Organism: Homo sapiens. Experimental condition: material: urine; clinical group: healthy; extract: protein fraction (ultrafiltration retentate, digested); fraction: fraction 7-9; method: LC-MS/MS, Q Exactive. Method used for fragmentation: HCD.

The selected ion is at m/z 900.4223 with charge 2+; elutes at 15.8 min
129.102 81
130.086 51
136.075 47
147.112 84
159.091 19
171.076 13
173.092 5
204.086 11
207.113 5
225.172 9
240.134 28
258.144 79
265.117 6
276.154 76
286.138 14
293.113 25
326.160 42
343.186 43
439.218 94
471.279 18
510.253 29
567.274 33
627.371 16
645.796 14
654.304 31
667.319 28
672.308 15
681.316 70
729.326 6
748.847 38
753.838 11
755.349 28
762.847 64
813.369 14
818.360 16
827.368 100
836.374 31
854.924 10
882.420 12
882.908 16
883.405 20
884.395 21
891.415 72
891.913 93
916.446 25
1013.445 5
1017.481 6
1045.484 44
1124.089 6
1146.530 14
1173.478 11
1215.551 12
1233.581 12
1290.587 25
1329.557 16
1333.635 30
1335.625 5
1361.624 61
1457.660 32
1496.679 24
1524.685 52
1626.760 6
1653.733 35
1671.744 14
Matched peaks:
- y1 +K, 147.112
- y2 +E, 276.154
- y3 +Y, 439.218
- y4 +A, 510.253
- y5 +G, 567.274
- y6 +S, 654.304
- y7 +T, 755.349
- y8 +E, 884.395
- y9 +E, 1013.445
- y10 +C[Carbamidomethyl], 1173.478
- y12 +GV, 1329.557
- y13 +K, 1457.660
- y13^2+, 729.326
- b2 +WR, 343.186
- b3 +K, 471.279
- b5 +GV, 627.371
- b7 +C[Carbamidomethyl]E, 916.446
- b8 +E, 1045.484
- b9 +T, 1146.530
- b11 +SG, 1290.587
- b11^2+, 645.796
- b12 +A, 1361.624
- b12^2+, 681.316
- b13 +Y, 1524.685
- b13^2+, 762.847
- b14 +E, 1653.733
- b14^2+, 827.368
- y1-18, 129.102
- y1-17, 130.086
- y2-18, 258.144
- b2-17, 326.160
- b10-18, 1215.551
- b12-18^2+, 672.308
- b13-18^2+, 753.838
- b14-18^2+, 818.360
- a12, 1333.635
- p-18^2+, 891.415
- p-17^2+, 891.913
- int. YE-28, 265.117
- int. YE, 293.113
- imm. Y, 136.075
- imm. W, 159.091
What it could be:
* WRKGVC[Carbamidomethyl]EETSGAYEK 99%
PTMs: carbamidomethylation on C6
Formula: C77H118N22O26S
Precursor error: -0.4 ppm
Explained intensity: 84%
Backbone bonds with an ion: 12 of 14
Protein match: Protein AMBP (AMBP, P02760)
Protein positions: 86-100
Protein's organism: Homo sapiens
Neutral mass: 1798.830 Da